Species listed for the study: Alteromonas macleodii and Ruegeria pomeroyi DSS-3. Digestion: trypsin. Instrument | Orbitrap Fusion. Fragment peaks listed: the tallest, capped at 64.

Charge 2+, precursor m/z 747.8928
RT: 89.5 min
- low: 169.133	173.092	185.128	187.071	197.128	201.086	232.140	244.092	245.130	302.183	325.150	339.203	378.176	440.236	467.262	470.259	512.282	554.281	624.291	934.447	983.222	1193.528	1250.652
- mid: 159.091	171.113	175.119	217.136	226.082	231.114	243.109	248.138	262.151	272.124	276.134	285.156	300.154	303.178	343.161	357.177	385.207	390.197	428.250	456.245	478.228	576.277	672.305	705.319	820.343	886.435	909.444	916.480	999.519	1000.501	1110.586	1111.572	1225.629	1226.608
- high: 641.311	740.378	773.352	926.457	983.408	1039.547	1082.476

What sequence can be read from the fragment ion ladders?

The precursor's neutral mass is 1493.771 Da, given m/z 747.8928 and charge 2+.

The y ions, taken from the C-terminus, build up from water plus a proton (19.018):
y1 175.119: +156.101 = R
y2 232.140: +57.021 = G
y3 303.178: +71.038 = A
y4 440.236: +137.058 = H
y5 554.281: +114.045 = N
y6 641.311: +87.030 = S
y7 740.378: +99.067 = V
y8 926.457: +186.079 = W
y9 1039.547: +113.090 = L/I
y10 1110.586: +71.039 = A
Intact peptide (MH+) less the final y ion: 384.19 = a gap, left open

b ladder, read from the N-terminal end, beginning with a proton (1.007):
b2 171.113: +170.106 = maybe A + V, or G + L/I; order not shown
b4 385.207: +214.094 = maybe D + V; order not shown
b5 456.245: +71.038 = A

These singly charged ions give only part of the sequence: [170.106][214.094]ALWVSNHAGR. L is written for L/I.

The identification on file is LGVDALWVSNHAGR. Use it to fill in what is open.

- LG: calculated 170.106, observed 170.106
- VD: calculated 214.095, observed 214.094
The whole peptide comes to 1493.774 Da, against 1493.771 measured.

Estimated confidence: very strong, 99%
Ions assigned:
m/z 926.457: y(8)
m/z 740.378: y(7)
m/z 641.311: y(6)
m/z 1039.547: y(9)
m/z 175.119: y(1)
m/z 171.113: b(2)
m/z 159.091: immonium W
m/z 456.245: b(5)
m/z 300.154: internal DAL
m/z 385.207: b(4)
m/z 428.250: a(5)
m/z 303.178: y(3)
m/z 343.161: internal GVDA
m/z 1110.586: y(10)
m/z 272.124: internal GVD
m/z 232.140: y(2)
m/z 440.236: y(4)
m/z 554.281: y(5)
m/z 624.291: y(6)-NH3